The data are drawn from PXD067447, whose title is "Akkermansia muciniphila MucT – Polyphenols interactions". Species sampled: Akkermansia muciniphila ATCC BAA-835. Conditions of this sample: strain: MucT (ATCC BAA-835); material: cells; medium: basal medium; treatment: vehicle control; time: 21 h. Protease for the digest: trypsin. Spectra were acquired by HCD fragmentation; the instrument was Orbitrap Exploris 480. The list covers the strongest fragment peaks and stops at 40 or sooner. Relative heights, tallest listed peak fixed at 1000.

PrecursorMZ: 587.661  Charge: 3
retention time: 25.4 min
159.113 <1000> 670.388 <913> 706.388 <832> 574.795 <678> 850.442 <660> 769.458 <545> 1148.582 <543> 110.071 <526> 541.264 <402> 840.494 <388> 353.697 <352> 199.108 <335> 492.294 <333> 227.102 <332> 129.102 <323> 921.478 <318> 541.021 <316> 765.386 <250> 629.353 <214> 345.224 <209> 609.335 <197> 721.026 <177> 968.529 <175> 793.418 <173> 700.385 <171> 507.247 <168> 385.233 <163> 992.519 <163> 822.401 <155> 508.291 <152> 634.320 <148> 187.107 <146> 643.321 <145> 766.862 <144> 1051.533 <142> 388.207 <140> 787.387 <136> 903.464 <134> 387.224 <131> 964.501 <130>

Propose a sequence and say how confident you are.
IRSAIEVAAGSPTYLGR - almost certain, 99%

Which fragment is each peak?
199.108 is int. PT | 345.224 is y3 | 353.697 is y6++ | 385.233 is b7++ | 388.207 is y7-H2O++ | 508.291 is y4 | 609.335 is y5 | 670.388 is b6 | 706.388 is y6 | 769.458 is b7 | 793.418 is y7 | 840.494 is b8 | 850.442 is y8 | 903.464 is y9-H2O | 921.478 is y9 | 992.519 is y10

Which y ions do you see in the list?
y3, y4, y5, y6, y7, y8, y9 and y10.